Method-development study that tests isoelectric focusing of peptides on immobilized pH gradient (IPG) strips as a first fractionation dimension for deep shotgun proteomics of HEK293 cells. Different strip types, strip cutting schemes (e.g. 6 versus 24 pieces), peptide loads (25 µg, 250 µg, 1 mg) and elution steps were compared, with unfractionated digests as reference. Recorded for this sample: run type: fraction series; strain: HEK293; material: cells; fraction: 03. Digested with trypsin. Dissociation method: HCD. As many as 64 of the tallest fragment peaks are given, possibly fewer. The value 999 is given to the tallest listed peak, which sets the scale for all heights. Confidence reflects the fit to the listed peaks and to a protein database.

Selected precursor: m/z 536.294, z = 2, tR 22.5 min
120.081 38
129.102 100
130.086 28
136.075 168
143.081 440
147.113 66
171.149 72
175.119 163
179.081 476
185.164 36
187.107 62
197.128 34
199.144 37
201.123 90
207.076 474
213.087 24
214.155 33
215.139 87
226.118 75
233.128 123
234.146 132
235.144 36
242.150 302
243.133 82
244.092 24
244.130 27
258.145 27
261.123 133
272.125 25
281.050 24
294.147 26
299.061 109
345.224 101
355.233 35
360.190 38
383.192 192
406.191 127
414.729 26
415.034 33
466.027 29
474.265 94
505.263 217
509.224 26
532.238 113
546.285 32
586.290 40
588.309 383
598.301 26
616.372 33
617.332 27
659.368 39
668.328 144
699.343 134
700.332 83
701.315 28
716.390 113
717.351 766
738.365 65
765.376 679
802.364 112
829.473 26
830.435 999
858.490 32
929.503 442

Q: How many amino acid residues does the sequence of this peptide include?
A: The peptide has 9 residues.

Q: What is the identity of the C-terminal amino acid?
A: Arginine, symbol R.

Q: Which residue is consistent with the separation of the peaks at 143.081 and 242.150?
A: gap=99.069; residue=valine (V); residue mass=99.068

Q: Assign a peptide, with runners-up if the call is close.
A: (+43.01)-VVLENEAVR 0.99

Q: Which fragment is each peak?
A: 143.081 b1; 175.119 y1; 214.155 a2; 215.139 int(LE-CO); 242.150 b2; 243.133 int(LE); 244.092 int(EN); 345.224 y3; 355.233 b3; 474.265 y4; 588.309 y5; 699.343 y6-H2O; 717.351 y6; 830.435 y7; 929.503 y8